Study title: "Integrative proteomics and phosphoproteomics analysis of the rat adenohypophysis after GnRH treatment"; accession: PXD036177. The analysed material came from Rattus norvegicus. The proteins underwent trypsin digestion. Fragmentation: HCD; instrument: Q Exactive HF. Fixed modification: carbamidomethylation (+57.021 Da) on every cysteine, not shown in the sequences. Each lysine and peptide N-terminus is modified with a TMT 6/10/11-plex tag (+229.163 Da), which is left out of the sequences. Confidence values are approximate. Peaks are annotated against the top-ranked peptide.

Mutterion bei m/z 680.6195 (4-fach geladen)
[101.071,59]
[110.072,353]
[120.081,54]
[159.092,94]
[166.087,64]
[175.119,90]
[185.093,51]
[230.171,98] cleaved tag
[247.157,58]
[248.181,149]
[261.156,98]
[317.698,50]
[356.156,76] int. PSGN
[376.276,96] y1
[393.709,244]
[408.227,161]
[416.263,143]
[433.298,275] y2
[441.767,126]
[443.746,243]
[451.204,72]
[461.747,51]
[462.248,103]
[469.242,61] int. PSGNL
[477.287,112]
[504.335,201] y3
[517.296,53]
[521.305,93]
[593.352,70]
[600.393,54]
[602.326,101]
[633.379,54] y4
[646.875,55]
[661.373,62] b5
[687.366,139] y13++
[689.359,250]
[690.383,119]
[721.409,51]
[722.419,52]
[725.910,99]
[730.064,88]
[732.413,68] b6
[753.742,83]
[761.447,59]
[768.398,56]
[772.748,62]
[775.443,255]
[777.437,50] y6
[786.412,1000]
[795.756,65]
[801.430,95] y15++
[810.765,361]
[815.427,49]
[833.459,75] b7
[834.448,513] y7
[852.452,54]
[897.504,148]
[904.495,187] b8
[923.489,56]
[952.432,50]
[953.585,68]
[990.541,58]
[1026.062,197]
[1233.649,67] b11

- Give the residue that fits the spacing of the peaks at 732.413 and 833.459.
  The two peaks differ by 101.046; this matches threonine (T), residue mass 101.048.

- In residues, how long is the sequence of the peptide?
  It contains 25 residues.

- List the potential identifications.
  SGVSTATAITDIPSGNLAGSGEAGK
Assignment confidence: firm

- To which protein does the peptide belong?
  Coronin-1B (Coro1b, O89046), residues 423 to 447.

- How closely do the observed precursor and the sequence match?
  Error in ppm: +1.7 (calculated m/z 680.6183).

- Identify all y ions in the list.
  y1, y2, y3, y4, y6, y7, y13 and y15.